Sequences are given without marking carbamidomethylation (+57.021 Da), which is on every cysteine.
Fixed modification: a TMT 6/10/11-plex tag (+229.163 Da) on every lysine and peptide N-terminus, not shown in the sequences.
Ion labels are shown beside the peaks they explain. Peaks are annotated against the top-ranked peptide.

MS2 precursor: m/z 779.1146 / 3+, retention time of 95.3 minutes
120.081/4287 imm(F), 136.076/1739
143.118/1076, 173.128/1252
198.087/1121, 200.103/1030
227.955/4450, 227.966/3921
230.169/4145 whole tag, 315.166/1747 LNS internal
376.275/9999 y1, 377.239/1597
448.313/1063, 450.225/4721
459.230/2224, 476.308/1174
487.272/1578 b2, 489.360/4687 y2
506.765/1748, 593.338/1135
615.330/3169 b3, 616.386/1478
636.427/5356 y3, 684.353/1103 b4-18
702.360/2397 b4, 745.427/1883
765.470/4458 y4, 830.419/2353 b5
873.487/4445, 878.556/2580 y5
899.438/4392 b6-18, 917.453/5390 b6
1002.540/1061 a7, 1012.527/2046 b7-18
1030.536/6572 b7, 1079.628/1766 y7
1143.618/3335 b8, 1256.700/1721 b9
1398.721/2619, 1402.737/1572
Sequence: EQQSQSLLLNSLEFIK
Estimated confidence: 0.99
Modified residues: only the fixed ones; Elemental formula: C99[13C]8H177N23[15N]2O32; Monoisotopic mass: 2334.3201 Da; Precursor error: +0.8 ppm; Intensity explained: 65%; Bonds covered: 13 of 15; From protein: Nucleoprotein TPR (Mgtor, A1Z8P9); Species: Drosophila melanogaster; Precursor neutral mass: 2334.322 Da; Residues whose order the peaks leave open: E1-Q2, N10-S11

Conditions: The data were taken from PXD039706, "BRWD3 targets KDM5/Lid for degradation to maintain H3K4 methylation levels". Biological source: Drosophila melanogaster. Conditions of this sample: material: embryos; time: 18-24 h after egg laying; extract: anti-HA immunoprecipitation; mixed conditions: BRWD3-HA IP and Oregon-R control IP, 3 replicates each. Protease used: trypsin. Instrument: Orbitrap Fusion; fragmentation: HCD.